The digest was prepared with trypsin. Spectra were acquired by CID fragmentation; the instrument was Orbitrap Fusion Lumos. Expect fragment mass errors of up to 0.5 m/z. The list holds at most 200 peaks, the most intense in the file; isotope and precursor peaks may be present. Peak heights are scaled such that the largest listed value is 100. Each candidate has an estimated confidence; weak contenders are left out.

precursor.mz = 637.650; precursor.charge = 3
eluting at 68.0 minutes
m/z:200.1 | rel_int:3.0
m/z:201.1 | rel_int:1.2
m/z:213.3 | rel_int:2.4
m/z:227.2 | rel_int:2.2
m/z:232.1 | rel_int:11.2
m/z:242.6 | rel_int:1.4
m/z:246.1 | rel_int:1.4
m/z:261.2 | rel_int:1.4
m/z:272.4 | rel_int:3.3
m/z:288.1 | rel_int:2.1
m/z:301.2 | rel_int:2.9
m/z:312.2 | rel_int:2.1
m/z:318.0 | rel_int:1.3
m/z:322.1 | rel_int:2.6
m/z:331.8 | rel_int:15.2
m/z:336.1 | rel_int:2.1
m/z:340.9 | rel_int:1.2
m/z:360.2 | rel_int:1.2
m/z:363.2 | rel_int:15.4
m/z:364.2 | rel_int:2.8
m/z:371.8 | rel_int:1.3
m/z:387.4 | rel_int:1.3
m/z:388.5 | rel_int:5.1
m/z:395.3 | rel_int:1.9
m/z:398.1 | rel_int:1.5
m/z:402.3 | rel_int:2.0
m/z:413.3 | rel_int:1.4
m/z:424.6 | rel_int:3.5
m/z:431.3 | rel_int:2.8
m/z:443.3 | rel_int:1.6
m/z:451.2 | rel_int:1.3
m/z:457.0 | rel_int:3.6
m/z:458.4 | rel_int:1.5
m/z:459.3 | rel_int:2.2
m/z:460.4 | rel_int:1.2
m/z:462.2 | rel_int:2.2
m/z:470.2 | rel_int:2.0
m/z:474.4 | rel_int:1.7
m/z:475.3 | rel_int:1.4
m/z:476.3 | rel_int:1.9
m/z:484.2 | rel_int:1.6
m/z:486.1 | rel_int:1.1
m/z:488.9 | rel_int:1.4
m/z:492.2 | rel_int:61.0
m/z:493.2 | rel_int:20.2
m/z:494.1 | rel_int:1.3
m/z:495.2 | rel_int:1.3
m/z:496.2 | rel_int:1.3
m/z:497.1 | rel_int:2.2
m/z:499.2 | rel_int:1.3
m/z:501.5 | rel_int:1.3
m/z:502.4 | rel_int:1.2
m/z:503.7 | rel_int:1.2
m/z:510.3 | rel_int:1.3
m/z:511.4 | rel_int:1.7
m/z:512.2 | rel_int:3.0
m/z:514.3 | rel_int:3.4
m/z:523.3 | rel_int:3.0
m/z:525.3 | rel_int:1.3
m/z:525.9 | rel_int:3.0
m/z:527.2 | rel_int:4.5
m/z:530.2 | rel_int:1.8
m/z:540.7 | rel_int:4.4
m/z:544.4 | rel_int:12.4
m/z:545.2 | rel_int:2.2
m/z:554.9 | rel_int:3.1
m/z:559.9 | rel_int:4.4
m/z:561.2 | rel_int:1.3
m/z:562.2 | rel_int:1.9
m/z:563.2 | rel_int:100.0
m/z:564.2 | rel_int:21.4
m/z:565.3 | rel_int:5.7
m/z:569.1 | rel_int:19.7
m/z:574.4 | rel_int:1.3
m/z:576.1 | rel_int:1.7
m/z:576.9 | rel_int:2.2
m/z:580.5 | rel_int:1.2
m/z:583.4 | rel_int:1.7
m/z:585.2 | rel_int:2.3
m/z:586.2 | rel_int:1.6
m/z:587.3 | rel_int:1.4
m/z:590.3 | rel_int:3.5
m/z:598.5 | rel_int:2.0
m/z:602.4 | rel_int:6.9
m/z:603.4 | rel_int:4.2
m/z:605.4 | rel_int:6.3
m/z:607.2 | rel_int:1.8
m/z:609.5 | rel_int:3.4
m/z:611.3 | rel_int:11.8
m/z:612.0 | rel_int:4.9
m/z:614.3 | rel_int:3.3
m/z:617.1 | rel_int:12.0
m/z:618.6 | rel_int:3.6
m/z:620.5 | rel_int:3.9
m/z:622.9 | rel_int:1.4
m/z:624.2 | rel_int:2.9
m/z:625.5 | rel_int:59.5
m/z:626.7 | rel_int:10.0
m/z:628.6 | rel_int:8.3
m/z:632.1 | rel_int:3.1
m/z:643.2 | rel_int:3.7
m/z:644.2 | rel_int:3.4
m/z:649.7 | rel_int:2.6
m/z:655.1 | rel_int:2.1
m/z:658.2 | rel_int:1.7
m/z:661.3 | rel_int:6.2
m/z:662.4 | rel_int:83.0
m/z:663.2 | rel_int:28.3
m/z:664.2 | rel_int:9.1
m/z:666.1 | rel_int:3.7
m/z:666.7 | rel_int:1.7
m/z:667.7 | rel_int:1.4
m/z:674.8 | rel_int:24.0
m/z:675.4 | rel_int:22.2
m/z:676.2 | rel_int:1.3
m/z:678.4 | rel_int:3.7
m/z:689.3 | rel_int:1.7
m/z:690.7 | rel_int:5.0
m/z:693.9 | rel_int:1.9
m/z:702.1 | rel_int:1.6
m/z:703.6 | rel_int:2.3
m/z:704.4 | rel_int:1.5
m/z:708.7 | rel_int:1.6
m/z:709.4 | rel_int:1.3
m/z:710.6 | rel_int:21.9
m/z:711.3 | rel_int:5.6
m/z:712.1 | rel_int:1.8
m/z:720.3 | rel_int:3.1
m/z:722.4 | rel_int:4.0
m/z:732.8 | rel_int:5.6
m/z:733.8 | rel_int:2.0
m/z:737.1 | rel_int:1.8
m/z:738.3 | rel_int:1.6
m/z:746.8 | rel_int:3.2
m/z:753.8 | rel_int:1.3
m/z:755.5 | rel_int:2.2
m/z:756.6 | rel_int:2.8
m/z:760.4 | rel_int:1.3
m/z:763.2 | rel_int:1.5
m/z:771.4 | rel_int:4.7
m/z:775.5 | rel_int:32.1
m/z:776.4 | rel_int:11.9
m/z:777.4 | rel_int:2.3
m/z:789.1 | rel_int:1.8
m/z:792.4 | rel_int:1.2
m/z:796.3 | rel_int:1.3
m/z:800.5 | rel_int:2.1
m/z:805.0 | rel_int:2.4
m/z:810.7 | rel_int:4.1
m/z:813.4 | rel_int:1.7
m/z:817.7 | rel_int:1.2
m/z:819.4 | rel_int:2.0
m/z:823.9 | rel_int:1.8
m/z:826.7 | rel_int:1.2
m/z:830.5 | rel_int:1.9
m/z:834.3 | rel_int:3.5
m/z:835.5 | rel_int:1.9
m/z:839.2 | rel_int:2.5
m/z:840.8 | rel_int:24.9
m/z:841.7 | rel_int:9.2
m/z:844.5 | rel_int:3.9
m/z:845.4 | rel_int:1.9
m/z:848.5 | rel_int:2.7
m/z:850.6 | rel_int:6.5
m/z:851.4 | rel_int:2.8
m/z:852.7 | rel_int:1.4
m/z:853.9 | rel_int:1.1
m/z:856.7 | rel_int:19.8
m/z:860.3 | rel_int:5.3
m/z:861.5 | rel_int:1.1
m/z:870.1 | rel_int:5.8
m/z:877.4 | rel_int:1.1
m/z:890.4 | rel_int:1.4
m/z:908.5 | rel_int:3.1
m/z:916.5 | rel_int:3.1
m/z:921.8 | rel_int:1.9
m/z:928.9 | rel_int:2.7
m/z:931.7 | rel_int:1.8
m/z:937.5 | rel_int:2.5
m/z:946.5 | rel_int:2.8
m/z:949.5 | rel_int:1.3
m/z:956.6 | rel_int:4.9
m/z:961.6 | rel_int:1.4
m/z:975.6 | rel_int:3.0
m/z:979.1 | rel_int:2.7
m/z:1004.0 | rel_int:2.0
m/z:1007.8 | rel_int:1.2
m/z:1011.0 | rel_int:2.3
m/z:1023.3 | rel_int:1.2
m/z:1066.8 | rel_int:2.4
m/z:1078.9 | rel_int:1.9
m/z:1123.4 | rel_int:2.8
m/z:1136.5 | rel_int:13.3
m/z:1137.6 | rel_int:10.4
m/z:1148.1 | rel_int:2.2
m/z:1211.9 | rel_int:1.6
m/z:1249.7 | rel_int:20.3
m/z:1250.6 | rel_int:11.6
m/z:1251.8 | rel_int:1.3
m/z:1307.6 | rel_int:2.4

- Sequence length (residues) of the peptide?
  16 residues.

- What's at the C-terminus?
  The residue is arginine (R).

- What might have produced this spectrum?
  AQWQAWHDLIVAEMGR, confident, 99%

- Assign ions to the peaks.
  200.1,b2+
232.1,y2+
331.8,y6++
363.2,y3+
364.2,y3+ iso1
492.2,y4+
493.2,y4+ iso1
514.3,b4+
563.2,y5+
564.2,y5+ iso1
569.1,b9++
585.2,b5+
625.5,b10++
662.4,y6+
663.2,y6+ iso1
674.8,b11++
710.6,b12++
771.4,b6+
775.5,y7+
776.4,y7+ iso1
840.8,b14++
856.7,y14++
908.5,b7+
1136.5,b9+
1137.6,b9+ iso1
1249.7,b10+
1250.6,b10+ iso1

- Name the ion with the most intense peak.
  m/z 563.2 is labelled y5+, which refers to the last 5 residues (AEMGR), charge 1+.

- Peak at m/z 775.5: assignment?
  That's y7+ at m/z 775.5, in other words the last 7 residues (IVAEMGR), charge 1+.

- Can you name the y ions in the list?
  y2, y3, y4, y5, y6, y7 and y14.